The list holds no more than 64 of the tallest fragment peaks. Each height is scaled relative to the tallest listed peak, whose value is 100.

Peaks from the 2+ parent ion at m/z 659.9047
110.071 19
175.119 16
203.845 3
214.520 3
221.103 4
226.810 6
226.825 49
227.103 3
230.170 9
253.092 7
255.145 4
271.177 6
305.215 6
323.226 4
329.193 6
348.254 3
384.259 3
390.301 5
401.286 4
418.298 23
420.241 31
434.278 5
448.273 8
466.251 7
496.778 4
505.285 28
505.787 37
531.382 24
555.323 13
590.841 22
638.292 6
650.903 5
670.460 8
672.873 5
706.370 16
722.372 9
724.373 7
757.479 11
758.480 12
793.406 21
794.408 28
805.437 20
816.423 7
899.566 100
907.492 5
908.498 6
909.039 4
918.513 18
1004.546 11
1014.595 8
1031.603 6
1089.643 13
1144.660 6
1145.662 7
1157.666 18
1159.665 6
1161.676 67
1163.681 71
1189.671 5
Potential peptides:
  (+304.21)-N(+0.98)TQGVILIR - 99%
Formula: C52[13C]7H104N14[15N]2O17; Precursor mass error: +0.6 ppm; Share of listed intensity explained: 28%; Cleavages seen: 7 of 8; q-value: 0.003; Observed mass: 1317.795 Da
Fragment matches: y1 at 175.119, y2-NH3 at 271.177, cleaved tag at 305.215, y3-NH3 at 384.259, y3 at 401.286, b1 at 420.241, precursor-H2O^2 at 650.903, y6 at 670.460, b4 at 706.370, b5 at 805.437, y8 at 899.566, b6 at 918.513, b7 at 1031.603

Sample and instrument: The peptides come from proteins digested with trypsin. Run on Orbitrap Fusion Lumos.